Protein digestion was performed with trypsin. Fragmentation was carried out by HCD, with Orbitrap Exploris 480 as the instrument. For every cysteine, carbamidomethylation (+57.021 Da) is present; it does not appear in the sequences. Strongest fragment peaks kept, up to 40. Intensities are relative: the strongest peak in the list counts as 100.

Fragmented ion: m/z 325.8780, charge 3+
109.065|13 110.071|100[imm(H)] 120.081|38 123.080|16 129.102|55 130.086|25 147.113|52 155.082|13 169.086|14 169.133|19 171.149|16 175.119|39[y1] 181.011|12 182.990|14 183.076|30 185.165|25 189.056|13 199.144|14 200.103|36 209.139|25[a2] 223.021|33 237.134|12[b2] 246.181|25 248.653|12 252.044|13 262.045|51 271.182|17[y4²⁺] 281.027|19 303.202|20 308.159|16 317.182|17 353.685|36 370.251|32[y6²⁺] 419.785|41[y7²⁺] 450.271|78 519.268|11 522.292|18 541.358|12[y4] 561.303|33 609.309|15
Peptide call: HVVVPLRR (very likely)
Calculated monoisotopic mass: 974.6138 Da | Precursor error: -1.6 ppm | Share of listed intensity explained: 26% | Bonds covered: 4 of 7 | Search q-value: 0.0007 | Order taken from the database: P5-R7